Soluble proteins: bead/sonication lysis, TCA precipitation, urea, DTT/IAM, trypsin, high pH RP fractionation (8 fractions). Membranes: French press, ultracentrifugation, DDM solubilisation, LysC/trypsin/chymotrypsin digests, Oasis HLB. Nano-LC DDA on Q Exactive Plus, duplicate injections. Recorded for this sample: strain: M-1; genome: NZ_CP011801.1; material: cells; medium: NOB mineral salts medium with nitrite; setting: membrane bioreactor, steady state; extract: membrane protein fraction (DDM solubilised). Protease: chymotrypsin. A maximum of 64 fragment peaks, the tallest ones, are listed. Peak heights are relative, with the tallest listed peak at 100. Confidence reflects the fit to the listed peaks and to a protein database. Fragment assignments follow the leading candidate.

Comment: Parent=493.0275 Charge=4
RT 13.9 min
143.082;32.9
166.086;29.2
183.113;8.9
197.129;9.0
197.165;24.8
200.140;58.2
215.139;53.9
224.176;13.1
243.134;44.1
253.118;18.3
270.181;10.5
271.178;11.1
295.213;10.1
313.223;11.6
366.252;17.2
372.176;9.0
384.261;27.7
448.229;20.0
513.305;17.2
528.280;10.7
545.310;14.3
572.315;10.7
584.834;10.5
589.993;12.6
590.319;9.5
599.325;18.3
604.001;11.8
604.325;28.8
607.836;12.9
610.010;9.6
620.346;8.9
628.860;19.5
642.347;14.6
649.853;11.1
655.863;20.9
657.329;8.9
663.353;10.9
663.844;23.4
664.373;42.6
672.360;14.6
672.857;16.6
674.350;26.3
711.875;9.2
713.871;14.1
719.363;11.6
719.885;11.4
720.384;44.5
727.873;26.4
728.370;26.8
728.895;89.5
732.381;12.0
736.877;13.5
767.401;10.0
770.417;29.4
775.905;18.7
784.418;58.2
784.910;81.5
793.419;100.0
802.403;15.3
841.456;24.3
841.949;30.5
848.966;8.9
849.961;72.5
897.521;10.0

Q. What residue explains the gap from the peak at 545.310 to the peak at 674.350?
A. The spacing comes out at 129.040. That corresponds to glutamate (E), residue mass 129.043.

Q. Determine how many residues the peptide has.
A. Number of residues: 17.

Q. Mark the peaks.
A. y4 at 545.310, y5 at 674.350, y6 at 802.403, y10^2+ at 628.860, y11^2+ at 664.373, y12^2+ at 728.895, y13^2+ at 793.419, y14^2+ at 849.961, b2 at 143.082, b3 at 271.178, b4 at 384.261, b5 at 513.305, b6 at 642.347, b8 at 784.418, y2-NH3 at 243.134, y3-NH3 at 372.176, y4-NH3 at 528.280, y5-NH3 at 657.329, y9-NH3^2+ at 584.834, y10-NH3^2+ at 620.346, y11-NH3^2+ at 655.863, y12-H2O^2+ at 719.885, y12-NH3^2+ at 720.384, y13-NH3^2+ at 784.910, y14-NH3^2+ at 841.456, b4-H2O at 366.252, b8-NH3 at 767.401, int AK at 200.140, int AKL at 313.223

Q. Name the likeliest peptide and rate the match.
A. AAKLEEAARVKQEREQL - 99%

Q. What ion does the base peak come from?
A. m/z 793.419: y13^2+, the last 13 residues (EEAARVKQEREQL), charge 2+.